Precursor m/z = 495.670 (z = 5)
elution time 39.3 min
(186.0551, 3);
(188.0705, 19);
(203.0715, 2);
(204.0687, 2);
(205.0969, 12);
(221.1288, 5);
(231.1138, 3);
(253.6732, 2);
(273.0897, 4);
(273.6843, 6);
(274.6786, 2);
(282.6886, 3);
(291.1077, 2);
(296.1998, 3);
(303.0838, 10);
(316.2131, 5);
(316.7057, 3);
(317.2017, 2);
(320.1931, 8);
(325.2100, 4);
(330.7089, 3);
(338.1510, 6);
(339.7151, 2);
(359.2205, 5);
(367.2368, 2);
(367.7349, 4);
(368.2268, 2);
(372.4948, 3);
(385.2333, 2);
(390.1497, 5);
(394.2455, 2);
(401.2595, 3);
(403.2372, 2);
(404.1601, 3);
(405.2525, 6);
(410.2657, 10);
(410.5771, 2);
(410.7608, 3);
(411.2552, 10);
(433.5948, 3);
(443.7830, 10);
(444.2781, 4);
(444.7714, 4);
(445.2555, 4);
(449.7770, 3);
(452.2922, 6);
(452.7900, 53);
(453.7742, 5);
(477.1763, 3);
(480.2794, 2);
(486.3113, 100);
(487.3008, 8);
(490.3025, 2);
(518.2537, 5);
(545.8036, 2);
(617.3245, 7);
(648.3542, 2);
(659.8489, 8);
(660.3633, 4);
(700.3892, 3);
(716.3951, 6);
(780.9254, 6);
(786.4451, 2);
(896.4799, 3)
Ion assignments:
659.8489: b12++
617.3245: y5
780.9254: b14++
716.3951: y6
518.2537: y4
896.4799: y8-H2O
545.8036: b10++
403.2372: y3
480.2794: b9++
Proposed peptides: {"NGKHVPRAVMIDLEPTVVDEVR": "90%"}
Modified residues: none; Elemental formula: C107H180N32O33S; Theoretical neutral mass: 2473.3111 Da; Intensity explained: 10%; Cleavages seen: 8 of 21; Species: Homo sapiens; Measured neutral mass: 2473.314 Da

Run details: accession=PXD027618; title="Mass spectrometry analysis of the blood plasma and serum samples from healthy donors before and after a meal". The sample was sourced from Homo sapiens. Conditions of this sample: material: blood serum; clinical group: healthy; extract: endogenous peptides (below 10 kDa ultrafiltrate, C18 desalted). The samples were not digested with a protease. Acquisition instrument: Q Exactive HF.